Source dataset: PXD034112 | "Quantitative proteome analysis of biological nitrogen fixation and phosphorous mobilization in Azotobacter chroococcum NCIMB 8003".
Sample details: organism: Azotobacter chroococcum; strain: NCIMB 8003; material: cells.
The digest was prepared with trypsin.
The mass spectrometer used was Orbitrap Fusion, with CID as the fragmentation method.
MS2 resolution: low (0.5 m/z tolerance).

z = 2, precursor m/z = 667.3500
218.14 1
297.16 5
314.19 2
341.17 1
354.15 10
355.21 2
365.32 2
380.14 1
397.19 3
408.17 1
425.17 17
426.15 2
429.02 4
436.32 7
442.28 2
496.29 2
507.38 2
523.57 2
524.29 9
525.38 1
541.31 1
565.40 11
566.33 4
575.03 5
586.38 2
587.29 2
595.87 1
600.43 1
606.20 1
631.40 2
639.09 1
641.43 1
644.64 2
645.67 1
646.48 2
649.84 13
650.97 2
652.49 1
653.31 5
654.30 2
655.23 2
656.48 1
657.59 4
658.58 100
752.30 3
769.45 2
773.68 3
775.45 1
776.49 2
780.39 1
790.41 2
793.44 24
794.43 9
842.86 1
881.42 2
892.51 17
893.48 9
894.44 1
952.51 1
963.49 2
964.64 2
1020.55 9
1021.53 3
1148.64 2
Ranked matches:
#1 QGQGAVEVEAFAK (0.99)
Molecular formula: C58H92N16O20
Calculated monoisotopic mass: 1332.6674 Da
Precursor mass error: +13.5 ppm
Precursor neutral mass: 1332.685 Da
Stretches of unproven order: Q1-G2, G4-A5, E7-V8, A10-K13
Ions assigned:
218.14 1 ?
297.16 5 b3-NH3
314.19 2 b3
341.17 1 ?
354.15 10 b4-NH3
355.21 2 b4-NH3 M+1
365.32 2 ?
380.14 1 ?
397.19 3 y7²⁺
408.17 1 ?
425.17 17 b5-NH3
426.15 2 b5-NH3 M+1
429.02 4 ?
436.32 7 y4
442.28 2 b5
496.29 2 ?
507.38 2 ?
523.57 2 ?
524.29 9 b6-NH3
525.38 1 b6-NH3 M+1
541.31 1 ?
565.40 11 y5
566.33 4 y5 M+1
575.03 5 y11²⁺
586.38 2 ?
587.29 2 ?
595.87 1 ?
600.43 1 ?
606.20 1 ?
631.40 2 ?
639.09 1 ?
641.43 1 ?
644.64 2 ?
645.67 1 ?
646.48 2 ?
649.84 13 ?
650.97 2 ?
652.49 1 ?
653.31 5 b7-NH3
654.30 2 b7-NH3 M+1
655.23 2 ?
656.48 1 ?
657.59 4 ?
658.58 100 precursor-H2O²⁺
752.30 3 b8-NH3
769.45 2 ?
773.68 3 ?
775.45 1 ?
776.49 2 ?
780.39 1 ?
790.41 2 ?
793.44 24 y7
794.43 9 y7 M+1
842.86 1 ?
881.42 2 ?
892.51 17 y8
893.48 9 y8 M+1
894.44 1 ?
952.51 1 ?
963.49 2 ?
964.64 2 ?
1020.55 9 y10
1021.53 3 y10 M+1
1148.64 2 ?